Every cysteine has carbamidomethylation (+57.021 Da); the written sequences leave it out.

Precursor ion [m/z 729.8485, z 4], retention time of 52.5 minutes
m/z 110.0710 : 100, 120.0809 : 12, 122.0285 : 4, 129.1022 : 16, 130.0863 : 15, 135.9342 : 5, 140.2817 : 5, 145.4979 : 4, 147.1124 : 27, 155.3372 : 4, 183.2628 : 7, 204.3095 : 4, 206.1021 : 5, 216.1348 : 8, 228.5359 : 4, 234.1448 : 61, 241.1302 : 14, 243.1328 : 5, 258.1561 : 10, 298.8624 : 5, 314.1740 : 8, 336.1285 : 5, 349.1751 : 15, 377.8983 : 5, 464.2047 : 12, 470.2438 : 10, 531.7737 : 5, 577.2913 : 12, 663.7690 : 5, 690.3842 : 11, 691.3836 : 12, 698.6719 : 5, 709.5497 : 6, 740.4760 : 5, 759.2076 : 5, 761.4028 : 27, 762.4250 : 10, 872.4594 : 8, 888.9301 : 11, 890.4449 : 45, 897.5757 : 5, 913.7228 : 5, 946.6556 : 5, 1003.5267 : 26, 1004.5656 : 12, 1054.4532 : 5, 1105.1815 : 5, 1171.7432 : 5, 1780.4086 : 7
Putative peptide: TRPDGNCFYRAFGFSHLEALLDDSK - 0.90
Modifications: only the fixed ones
Calculated mass: 2915.3661 Da
Cleavages seen: 10 of 24
From protein: Ubiquitin thioesterase OTUB1 (OTUB1, Q96FW1)
Location: 85-109
Order not shown by the fragments: T1-R2, P3-D4, G5-H16, A19-L20
Fragment ions: 110.07 = H immonium | 120.08 = F immonium | 129.10 = y1-H2O | 130.09 = y1-NH3 | 147.11 = y1 | 216.13 = y2-H2O | 234.14 = y2 | 241.13 = b2-NH3 | 243.13 = LE internal | 258.16 = b2 | 349.18 = y3 | 464.20 = y4 | 470.24 = b4 | 577.29 = y5 | 761.40 = y7 | 890.44 = y8 | 1003.53 = y9

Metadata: Taxon: Homo sapiens. Proteins were subjected to digestion with trypsin. Fragmented using HCD.